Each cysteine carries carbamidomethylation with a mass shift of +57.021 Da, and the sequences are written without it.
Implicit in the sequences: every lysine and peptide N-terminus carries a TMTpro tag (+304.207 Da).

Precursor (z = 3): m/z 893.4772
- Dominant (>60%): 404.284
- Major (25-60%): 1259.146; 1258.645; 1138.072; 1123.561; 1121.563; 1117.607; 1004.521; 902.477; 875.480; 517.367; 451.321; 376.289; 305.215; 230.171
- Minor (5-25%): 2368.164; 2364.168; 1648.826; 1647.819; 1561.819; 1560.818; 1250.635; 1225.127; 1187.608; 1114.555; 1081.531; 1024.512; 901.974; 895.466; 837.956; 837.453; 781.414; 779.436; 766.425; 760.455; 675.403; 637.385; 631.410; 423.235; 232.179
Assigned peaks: y1 +K = 451.321, y3 +GE = 637.385, y4 +E = 766.425, y5 +E = 895.466, y6 +E = 1024.512, y7 +P = 1121.563, y11 = 1560.818, y12(2+) +L = 837.453, y13(2+) +E = 901.974, b1 +V = 404.284, b2 +L = 517.367, b3 +N = 631.410, b4 +E = 760.455, b5 +D = 875.480, b6 +E = 1004.521, b7 +L = 1117.607, a1 = 376.289, whole tag = 305.215, y12(2+) iso1 = 837.956, y13(2+) iso1 = 902.477, y11 iso1 = 1561.819
Interpretation: VLNEDELPSVRPEEEGEK at M+1 [long shot]

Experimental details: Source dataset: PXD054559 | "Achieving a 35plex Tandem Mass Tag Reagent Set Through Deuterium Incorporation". Organism(s): Homo sapiens. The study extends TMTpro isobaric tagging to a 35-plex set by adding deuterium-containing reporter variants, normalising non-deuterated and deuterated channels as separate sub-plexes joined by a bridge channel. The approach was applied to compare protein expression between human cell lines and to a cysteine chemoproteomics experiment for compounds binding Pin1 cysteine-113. The sample: material: cells. Peptides were produced with trypsin as the protease. Method used for fragmentation: HCD.